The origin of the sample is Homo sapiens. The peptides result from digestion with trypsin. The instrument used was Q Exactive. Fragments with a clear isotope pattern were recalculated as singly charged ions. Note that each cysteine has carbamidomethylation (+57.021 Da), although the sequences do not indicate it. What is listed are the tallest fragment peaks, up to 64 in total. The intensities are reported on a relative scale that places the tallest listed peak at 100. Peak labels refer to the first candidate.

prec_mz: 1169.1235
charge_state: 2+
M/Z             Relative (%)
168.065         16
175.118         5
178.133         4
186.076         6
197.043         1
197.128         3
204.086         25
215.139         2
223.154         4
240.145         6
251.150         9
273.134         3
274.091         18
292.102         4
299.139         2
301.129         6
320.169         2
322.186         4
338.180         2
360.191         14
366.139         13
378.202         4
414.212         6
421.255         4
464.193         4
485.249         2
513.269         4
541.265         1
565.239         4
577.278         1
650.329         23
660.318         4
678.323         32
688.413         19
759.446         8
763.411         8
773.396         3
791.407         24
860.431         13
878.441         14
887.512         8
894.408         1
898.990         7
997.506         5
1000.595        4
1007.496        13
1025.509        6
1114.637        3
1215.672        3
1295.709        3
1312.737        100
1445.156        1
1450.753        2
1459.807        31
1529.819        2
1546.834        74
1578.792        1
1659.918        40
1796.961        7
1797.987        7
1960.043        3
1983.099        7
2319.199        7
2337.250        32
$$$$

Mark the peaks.
1312.737 (y12) | 1546.834 (y14) | 1659.918 (y15) | 2337.250 (prec) | 678.323 (b5) | 1459.807 (y13) | 791.407 (b6) | 650.329 (a5) | 688.413 (y6) | 878.441 (b7) | 360.191 (b3-H2O) | 860.431 (b7-H2O) | 1007.496 (b8-H2O) | 251.150 (int HL) | 763.411 (a6) | 759.446 (y7) | 887.512 (y8) | 1796.961 (y16) | 898.990 (y16^2+) | 1025.509 (b8) | 301.129 (int YH) | 414.212 (int YHL) | 175.118 (y1) | 997.506 (a8) | 660.318 (b5-H2O) | 421.255 (y3) | 378.202 (b3) | 1000.595 (y9) | 565.239 (int TYYH) | 464.193 (int YYH) | 322.186 (y2) | 223.154 (int HL-CO) | 513.269 (a4) | 773.396 (b6-H2O) | 197.128 (b2-H2O) | 1114.637 (y10) | 1215.672 (y11) | 273.134 (int YH-CO) | 1295.709 (y12-NH3) | 1960.043 (y17) | 338.180 (int HLS) | 215.139 (b2) | 1529.819 (y14-NH3) | 320.169 (int HLS-H2O) | 485.249 (int HLSF) | 577.278 (int YYHL) | 541.265 (b4) | 1578.792 (b13)

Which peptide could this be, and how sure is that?
ITYYHLSFPTNIQAPAVVFR [99%]

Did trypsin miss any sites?
None.

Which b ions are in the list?
b2, b3, b4, b5, b6, b7, b8 and b13.

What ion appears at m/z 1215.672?
The signal at m/z 1215.672 corresponds to y11, namely the last 11 residues (TNIQAPAVVFR), charge 1+.

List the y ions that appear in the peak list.
y1, y2, y3, y6, y7, y8, y9, y10, y11, y12, y13, y14, y15, y16 and y17.